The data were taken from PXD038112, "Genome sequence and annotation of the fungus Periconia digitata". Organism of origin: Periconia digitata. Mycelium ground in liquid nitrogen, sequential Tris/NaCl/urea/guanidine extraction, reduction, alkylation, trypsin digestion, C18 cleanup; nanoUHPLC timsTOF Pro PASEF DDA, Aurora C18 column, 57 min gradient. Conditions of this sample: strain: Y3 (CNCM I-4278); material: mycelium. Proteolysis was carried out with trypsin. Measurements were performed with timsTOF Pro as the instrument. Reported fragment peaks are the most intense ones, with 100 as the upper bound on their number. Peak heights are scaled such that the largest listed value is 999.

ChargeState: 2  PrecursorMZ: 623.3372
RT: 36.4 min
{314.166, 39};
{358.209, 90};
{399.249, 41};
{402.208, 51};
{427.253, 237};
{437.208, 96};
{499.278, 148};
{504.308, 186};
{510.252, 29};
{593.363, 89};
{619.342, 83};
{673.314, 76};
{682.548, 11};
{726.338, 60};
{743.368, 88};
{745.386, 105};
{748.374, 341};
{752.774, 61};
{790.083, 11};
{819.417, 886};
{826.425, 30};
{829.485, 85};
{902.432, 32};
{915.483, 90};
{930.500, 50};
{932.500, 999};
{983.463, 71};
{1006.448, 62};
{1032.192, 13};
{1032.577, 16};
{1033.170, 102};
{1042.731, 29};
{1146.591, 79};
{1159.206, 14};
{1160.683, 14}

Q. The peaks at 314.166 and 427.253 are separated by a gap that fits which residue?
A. Between the peaks lies a gap of 113.087, matching leucine or isoleucine (L/I), for which the residue mass is 113.084.

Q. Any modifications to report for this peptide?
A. Nope.

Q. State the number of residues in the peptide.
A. The peptide is 11 residues long.

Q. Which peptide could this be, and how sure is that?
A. VDVLAEDPFLK
Conf.: high, 99%

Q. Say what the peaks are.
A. 932.500 [y8+], 819.417 [y7+], 748.374 [y6+], 427.253 [b4+], 504.308 [y4+], 358.209 [int PFL], 915.483 [y8-NH3+], 619.342 [y5+], 1146.591 [y10+], 314.166 [b3+]